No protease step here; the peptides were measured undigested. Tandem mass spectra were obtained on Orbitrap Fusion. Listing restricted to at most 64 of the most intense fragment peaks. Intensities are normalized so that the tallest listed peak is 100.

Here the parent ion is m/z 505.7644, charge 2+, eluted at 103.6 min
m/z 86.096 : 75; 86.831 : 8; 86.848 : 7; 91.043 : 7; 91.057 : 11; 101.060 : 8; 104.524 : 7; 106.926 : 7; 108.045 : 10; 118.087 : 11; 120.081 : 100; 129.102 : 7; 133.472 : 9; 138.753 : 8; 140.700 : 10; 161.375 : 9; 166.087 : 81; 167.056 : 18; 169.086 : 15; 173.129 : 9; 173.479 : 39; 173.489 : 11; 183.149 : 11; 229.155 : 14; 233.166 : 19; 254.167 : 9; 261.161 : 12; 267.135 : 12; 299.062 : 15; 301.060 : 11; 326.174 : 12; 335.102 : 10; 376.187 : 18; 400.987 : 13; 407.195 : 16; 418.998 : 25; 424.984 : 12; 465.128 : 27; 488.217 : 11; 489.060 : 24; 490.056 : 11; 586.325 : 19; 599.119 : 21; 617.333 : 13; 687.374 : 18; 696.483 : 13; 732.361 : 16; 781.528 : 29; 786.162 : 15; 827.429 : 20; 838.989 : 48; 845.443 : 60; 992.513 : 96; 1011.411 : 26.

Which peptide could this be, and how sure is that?
FLDPITGTF
Conf.: very strong, 99%

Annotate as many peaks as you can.
Imm-L/I 86.096
Imm-F 120.081
y1 166.087
a2 233.166
b2 261.161
y2 267.135
int. LDP 326.174
b3 376.187
y4-H2O 407.195
b5 586.325
y6-H2O 617.333
b6 687.374
y7-H2O 732.361
b8-H2O 827.429
b8 845.443

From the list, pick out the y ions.
y1 and y2.